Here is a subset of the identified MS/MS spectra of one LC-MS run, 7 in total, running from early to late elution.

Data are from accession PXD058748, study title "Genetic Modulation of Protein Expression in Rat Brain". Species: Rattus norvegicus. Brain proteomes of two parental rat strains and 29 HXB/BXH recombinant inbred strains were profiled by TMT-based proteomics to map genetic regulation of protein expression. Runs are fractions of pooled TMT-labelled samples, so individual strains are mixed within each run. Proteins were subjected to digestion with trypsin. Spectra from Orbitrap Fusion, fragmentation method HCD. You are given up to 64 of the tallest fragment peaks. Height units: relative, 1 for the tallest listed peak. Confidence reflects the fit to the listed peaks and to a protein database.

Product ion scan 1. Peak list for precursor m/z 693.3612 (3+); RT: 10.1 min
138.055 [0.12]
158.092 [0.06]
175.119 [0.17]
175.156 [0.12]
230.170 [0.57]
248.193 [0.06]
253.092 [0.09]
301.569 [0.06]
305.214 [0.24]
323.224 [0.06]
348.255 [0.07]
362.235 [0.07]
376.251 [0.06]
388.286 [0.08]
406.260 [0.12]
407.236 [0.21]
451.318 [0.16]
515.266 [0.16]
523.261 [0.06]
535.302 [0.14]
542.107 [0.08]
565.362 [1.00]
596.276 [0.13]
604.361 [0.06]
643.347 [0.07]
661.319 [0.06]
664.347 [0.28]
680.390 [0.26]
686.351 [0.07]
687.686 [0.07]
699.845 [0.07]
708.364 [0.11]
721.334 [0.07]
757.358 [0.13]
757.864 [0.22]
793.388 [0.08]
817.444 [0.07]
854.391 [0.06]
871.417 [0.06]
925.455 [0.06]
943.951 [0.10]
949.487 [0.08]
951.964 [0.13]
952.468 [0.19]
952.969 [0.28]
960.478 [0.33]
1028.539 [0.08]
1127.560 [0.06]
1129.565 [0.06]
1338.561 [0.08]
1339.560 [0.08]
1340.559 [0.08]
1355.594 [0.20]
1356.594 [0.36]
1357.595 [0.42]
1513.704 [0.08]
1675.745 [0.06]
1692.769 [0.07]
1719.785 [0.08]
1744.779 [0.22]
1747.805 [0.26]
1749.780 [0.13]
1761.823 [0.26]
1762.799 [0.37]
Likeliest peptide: [+304.2071]-TEEERTPNHDGGK[+304.2071]
Confidence: very high, 99%
Cleavages seen: 10 of 12 | Source protein: Neural cell adhesion molecule 1 (Ncam1, P13596)
Assigned peaks: 565.362 [y3], 664.347 [b3], 680.390 [y4], 305.214 [whole tag], 757.864 [b10++ iso1], 451.318 [y1], 515.266 [y11+++], 535.302 [b2], 757.358 [b10++], 406.260 [b1], 1513.704 [b10], 793.388 [b4], 1028.539 [y7], 949.487 [b5], 687.686 [p-NH3+++], 817.444 [y5], 699.845 [b9++], 643.347 [y9++], 1129.565 [b7-H2O]

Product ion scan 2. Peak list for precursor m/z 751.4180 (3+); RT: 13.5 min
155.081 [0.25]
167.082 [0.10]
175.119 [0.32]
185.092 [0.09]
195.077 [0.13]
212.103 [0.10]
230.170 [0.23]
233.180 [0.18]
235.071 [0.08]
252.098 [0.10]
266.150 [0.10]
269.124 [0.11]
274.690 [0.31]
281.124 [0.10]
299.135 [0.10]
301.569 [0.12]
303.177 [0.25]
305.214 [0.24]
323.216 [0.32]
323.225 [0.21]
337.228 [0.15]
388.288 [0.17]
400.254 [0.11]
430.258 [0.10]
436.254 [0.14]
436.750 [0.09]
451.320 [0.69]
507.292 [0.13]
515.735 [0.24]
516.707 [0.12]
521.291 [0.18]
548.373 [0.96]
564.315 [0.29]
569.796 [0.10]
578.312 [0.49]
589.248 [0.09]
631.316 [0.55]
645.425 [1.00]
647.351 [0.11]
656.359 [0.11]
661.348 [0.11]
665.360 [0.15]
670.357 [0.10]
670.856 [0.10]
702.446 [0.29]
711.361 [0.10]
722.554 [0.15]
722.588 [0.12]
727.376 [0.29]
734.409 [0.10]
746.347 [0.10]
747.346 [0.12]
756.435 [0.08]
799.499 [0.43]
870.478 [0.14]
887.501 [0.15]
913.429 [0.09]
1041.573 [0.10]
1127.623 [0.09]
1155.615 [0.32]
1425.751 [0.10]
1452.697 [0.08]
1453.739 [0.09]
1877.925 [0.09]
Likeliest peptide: [+304.2071]-RTPNNPGNPSNPGPPK[+304.2071]
Confidence: very high, 99%
Cleavages seen: 9 of 15 | Source protein: Voltage-dependent P/Q-type calcium channel subunit alpha-1A (Cacna1a, P54282)
Assigned peaks: 645.425 [y3], 548.373 [y2], 451.320 [y1], 578.312 [b8++], 799.499 [y5], 323.216 [y3++], 1155.615 [b8], 274.690 [y2++], 702.446 [y4], 727.376 [b11++], 155.081 [internal-PG], 305.214 [whole tag], 521.291 [b7++], 887.501 [b5], 870.478 [b5-NH3], 269.124 [internal-NPG], 661.348 [b10-H2O++], 400.254 [y5++], 212.103 [internal-PN], 670.856 [b10++ iso1], 1425.751 [a11], 299.135 [internal-NPS], 569.796 [b8-NH3++], 167.082 [internal-PS-H2O], 281.124 [internal-NPS-H2O], 670.357 [b10++], 1041.573 [b7], 185.092 [internal-PS], 1127.623 [a8], 1453.739 [b11], 756.435 [b4-NH3]

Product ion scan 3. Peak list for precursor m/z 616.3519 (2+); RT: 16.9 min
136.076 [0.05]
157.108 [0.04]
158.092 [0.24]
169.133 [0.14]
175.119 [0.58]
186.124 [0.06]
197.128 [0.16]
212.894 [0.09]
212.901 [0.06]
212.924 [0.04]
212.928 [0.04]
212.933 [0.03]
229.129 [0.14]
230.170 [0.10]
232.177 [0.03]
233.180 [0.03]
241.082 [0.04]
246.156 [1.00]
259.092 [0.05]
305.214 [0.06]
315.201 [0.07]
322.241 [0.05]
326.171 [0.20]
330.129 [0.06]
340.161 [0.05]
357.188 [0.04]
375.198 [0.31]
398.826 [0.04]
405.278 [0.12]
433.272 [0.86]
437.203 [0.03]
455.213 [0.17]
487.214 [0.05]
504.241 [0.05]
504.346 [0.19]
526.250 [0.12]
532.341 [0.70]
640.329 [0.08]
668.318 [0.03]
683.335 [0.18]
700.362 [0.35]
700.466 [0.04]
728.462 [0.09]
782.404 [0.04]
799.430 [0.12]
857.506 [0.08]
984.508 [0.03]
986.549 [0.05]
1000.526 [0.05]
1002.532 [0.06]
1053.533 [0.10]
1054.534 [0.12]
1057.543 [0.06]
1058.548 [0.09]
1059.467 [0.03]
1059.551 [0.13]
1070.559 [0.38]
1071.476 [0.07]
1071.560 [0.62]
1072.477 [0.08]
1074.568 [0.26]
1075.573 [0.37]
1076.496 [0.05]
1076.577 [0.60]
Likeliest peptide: [+304.2071]-QVPVEEAR
Confidence: very high, 99%
Cleavages seen: 6 of 7 | Source protein: Ras-related protein Ral-B (Ralb, P36860)
Assigned peaks: 246.156 [y2], 433.272 [b1], 532.341 [b2], 175.119 [y1], 700.362 [y6], 375.198 [y3], 158.092 [y1-NH3], 326.171 [internal-PVE], 504.346 [a2], 683.335 [y6-NH3], 455.213 [internal-PVEE], 197.128 [internal-VP], 229.129 [y2-NH3], 169.133 [internal-VP-CO], 799.430 [y7], 526.250 [internal-PVEEA], 405.278 [a1], 728.462 [b4], 857.506 [b5], 305.214 [whole tag], 330.129 [internal-EEA], 986.549 [b6], 487.214 [y4-NH3], 259.092 [internal-EE], 504.241 [y4], 782.404 [y7-NH3], 357.188 [y3-H2O], 241.082 [internal-EE-H2O], 700.466 [a4], 157.108 [y1-H2O]

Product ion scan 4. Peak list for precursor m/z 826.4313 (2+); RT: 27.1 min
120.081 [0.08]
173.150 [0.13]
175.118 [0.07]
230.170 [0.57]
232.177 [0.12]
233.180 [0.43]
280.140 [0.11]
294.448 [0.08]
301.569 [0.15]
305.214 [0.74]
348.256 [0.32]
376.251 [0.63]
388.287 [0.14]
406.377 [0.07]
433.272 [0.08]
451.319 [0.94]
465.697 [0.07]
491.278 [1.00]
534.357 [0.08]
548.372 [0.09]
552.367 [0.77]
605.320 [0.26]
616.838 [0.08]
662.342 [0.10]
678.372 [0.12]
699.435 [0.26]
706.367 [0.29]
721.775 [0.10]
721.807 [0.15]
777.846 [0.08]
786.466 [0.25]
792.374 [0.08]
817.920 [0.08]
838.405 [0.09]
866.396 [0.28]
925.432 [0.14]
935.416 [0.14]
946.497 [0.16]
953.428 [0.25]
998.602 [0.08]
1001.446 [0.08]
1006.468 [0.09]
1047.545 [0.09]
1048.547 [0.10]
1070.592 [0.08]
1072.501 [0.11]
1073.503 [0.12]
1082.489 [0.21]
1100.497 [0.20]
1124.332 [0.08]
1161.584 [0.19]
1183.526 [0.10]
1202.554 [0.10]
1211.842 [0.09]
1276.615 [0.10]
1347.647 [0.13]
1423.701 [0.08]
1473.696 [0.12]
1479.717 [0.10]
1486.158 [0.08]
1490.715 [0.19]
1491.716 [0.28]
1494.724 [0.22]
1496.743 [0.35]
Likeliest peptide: [+304.2071]-ADNTC[+57.0215]SFTK[+304.2071]
Confidence: very high, 99%
Cleavages seen: 8 of 8 | Source protein: DNA-binding protein SMUBP-2 (Ighmbp2, Q9EQN5)
Assigned peaks: 491.278 [b2], 451.319 [y1], 552.367 [y2], 305.214 [whole tag], 376.251 [b1], 348.256 [a1], 706.367 [b4], 866.396 [b5], 699.435 [y3], 605.320 [b3], 786.466 [y4], 953.428 [b6], 1082.489 [b7-H2O], 1100.497 [b7], 1161.584 [y7], 946.497 [y5], 925.432 [a6], 935.416 [b6-H2O], 1073.503 [a7 iso1], 678.372 [a4], 1072.501 [a7], 1183.526 [b8-H2O], 1276.615 [y8], 1048.547 [y6 iso1], 1047.545 [y6], 838.405 [a5], 534.357 [y2-H2O], 817.920 [p-NH3++], 120.081 [imm F]

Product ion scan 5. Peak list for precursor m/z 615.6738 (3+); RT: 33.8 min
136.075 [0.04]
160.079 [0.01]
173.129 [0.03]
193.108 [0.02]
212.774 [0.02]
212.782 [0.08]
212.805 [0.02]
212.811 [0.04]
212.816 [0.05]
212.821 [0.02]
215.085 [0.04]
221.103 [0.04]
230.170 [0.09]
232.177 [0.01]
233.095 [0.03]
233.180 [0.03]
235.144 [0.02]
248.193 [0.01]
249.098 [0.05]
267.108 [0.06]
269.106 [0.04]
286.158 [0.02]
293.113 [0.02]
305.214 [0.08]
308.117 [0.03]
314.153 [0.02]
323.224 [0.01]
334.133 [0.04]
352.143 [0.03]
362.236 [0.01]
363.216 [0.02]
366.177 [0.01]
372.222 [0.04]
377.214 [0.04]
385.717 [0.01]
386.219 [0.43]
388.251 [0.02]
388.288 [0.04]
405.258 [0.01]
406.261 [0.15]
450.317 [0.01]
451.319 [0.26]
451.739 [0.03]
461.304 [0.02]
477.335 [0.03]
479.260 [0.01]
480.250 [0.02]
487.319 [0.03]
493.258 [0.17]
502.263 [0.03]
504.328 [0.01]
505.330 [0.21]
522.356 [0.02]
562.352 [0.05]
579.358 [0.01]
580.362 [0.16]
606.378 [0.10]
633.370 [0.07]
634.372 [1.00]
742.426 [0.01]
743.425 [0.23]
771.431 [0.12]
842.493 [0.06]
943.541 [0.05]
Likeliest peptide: [+304.2071]-TVEHMTVYEK[+304.2071]
Confidence: very high, 99%
Cleavages seen: 9 of 9 | Source protein: Glycerophosphocholine cholinephosphodiesterase ENPP6 (Enpp6, B0BND0)
Assigned peaks: 634.372 [b3], 386.219 [b4++], 451.319 [y1], 743.425 [y3], 505.330 [b2], 493.258 [b6-H2O++], 580.362 [y2], 406.261 [b1], 771.431 [b4], 606.378 [a3], 305.214 [whole tag], 267.108 [internal-EH], 842.493 [y4], 249.098 [internal-EH-H2O], 562.352 [y2-H2O], 943.541 [y5], 136.075 [imm Y], 269.106 [internal-HM], 377.214 [b4-H2O++], 215.085 [internal-MT-H2O], 487.319 [b2-H2O], 451.739 [b5++], 477.335 [a2], 233.095 [internal-MT], 502.263 [b6++], 293.113 [internal-YE], 366.177 [internal-VEH]

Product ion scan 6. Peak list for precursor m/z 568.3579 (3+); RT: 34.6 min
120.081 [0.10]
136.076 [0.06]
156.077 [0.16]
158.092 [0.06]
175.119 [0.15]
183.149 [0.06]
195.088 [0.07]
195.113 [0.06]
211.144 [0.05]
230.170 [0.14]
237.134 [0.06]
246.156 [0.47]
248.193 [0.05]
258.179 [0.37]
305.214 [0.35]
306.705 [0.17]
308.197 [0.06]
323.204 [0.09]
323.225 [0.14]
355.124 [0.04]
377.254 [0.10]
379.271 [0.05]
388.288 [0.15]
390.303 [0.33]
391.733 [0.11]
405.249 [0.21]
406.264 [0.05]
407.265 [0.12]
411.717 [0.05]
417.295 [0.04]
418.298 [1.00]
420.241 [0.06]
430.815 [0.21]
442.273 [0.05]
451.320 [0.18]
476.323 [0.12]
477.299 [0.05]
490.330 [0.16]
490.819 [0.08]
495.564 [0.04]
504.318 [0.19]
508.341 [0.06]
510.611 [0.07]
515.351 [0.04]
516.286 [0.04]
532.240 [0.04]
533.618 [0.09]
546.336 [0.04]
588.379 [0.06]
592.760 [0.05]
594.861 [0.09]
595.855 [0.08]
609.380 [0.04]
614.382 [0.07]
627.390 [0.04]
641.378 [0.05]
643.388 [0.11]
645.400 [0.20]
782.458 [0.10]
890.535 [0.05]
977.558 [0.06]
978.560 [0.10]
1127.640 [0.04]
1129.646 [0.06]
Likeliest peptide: [+304.2071]-IPPPLVHGK[+304.2071]H
Confidence: very high, 99%
Cleavages seen: 7 of 9 | Source protein: Creatine kinase U-type, mitochondrial (Ckmt1, P25809)
Assigned peaks: 418.298 [b1], 305.214 [whole tag], 390.303 [a1], 405.249 [internal-PPPL], 645.400 [y3], 504.318 [internal-PPPLV], 156.077 [y1], 407.265 [internal-PPLV], 643.388 [y9++], 391.733 [y4++], 782.458 [y4], 323.204 [y3++], 594.861 [y8++], 588.379 [y2], 308.197 [internal-PPL], 641.378 [internal-PPPLVH], 546.336 [y7++], 627.390 [y3-H2O], 515.351 [b2]

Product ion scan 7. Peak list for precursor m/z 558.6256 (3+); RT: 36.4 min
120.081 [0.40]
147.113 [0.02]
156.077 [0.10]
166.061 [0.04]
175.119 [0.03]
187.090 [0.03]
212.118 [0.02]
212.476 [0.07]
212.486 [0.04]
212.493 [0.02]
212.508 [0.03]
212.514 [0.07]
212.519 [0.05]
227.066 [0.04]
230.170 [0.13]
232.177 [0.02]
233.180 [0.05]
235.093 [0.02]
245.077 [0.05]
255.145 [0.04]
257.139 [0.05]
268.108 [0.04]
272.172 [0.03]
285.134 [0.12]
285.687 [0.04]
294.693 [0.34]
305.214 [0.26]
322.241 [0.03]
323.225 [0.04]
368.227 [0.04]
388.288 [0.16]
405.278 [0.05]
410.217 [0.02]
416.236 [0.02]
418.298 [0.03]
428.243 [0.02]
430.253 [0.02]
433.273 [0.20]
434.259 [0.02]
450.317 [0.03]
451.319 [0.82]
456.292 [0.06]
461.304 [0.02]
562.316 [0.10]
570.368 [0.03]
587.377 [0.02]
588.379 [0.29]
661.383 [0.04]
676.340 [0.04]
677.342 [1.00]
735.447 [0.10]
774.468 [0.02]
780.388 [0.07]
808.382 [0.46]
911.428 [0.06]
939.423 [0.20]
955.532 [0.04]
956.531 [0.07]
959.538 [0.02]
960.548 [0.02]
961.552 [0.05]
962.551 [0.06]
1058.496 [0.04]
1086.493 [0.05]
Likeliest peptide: [+304.2071]-QEDMMFHK[+304.2071]
Confidence: very high, 99%
Cleavages seen: 7 of 7 | Source protein: Adenylate cyclase type 5 (Adcy5, Q04400)
Assigned peaks: 677.342 [b3], 451.319 [y1], 808.382 [b4], 120.081 [imm F], 294.693 [y2++], 588.379 [y2], 305.214 [whole tag], 939.423 [b5], 433.273 [b1], 285.134 [internal-FH], 562.316 [b2], 735.447 [y3], 780.388 [a4], 911.428 [a5], 257.139 [internal-FH-CO], 405.278 [a1], 245.077 [internal-ED], 1086.493 [b6], 368.227 [y3++], 1058.496 [a6], 227.066 [internal-ED-H2O], 570.368 [y2-H2O]